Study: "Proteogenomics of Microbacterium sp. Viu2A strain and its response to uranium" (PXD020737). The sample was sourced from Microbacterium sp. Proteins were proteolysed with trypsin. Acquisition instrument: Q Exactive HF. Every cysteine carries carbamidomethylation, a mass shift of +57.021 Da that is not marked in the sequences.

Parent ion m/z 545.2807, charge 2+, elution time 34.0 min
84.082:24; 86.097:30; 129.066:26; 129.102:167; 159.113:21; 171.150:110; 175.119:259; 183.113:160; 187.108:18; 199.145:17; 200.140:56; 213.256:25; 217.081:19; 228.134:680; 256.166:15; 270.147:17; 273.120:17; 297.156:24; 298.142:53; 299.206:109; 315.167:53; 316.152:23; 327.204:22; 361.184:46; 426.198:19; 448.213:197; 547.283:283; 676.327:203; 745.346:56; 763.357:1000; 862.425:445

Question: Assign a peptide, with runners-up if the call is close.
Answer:
#1 AGVVSEVSADR 0.99

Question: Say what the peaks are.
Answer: [(175.119, "y1"), (361.184, "y3"), (448.213, "y4"), (547.283, "y5"), (676.327, "y6"), (763.357, "y7"), (862.425, "y8"), (129.066, "b2"), (228.134, "b3"), (327.204, "b4"), (273.120, "y2-NH3"), (745.346, "y7-H2O"), (200.140, "a3"), (299.206, "a4"), (159.113, "int(VS-CO)"), (171.150, "int(VV-CO)"), (187.108, "int(VS)"), (199.145, "int(VV)"), (217.081, "int(SE)"), (256.166, "int(GVV)"), (298.142, "int(VSE-H2O)"), (316.152, "int(VSE)")]

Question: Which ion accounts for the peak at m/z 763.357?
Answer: m/z 763.357 is labelled y7, which refers to the last 7 residues (SEVSADR), charge 1+.

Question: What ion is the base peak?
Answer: Peak at m/z 763.357, assigned y7: the last 7 residues (SEVSADR), charge 1+.